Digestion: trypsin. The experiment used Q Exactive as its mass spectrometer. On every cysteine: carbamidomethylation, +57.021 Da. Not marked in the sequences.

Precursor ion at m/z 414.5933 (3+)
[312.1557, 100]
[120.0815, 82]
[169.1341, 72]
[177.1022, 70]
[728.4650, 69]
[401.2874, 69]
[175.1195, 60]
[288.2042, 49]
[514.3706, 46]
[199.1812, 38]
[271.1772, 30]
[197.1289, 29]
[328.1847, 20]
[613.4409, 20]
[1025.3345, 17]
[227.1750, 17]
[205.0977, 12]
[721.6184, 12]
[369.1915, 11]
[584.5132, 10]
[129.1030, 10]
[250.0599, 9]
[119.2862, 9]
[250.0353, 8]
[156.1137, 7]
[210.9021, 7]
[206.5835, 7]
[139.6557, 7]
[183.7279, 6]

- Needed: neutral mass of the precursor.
  The value is 1240.758 Da, the product of (m/z − 1.00728) and 3.

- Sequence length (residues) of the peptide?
  The peptide has 11 residues.

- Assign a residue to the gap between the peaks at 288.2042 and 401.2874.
  For a gap of 113.0832, the match is leucine or isoleucine (L/I), with residue mass 113.0841.

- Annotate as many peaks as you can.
  y1 +R (175.12); y2 +I (288.20); y3 +I (401.29); y4 +L (514.37); y5 +V (613.44); y6 +D (728.47); b2 +GF (205.10); y2-NH3 (271.18); a2 (177.10); internal-PV-CO (169.13); internal-PV (197.13); internal-LI-CO (199.18); internal-LI (227.18); internal-PVD (312.16); internal-DVL (328.18); imm(F) (120.08)

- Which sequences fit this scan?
  * GFIPVDVLIIR, 99%

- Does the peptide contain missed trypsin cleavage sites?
  No, none.